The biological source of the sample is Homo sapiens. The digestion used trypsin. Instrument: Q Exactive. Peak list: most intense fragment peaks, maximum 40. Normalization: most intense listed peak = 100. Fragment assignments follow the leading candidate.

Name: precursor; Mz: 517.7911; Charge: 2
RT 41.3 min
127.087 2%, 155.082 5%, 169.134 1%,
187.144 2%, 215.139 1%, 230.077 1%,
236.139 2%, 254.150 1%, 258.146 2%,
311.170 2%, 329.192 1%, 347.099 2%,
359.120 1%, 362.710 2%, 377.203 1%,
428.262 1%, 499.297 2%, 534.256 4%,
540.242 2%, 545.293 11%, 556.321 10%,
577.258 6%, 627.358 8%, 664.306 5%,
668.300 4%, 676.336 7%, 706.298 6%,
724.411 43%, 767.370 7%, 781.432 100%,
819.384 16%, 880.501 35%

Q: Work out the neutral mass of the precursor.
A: (m/z − 1.00728) × 2 = 1033.568 Da.

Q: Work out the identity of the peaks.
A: 127.087 [a2], 155.082 [b2], 236.139 [b3-H2O], 254.150 [b3], 311.170 [b4], 329.192 [y3], 362.710 [y8(2+)], 428.262 [y4], 499.297 [y5], 556.321 [y6], 627.358 [y7], 724.411 [y8], 781.432 [y9], 880.501 [y10]

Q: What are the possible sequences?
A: {"GPVGPAGAVGPR": 0.99}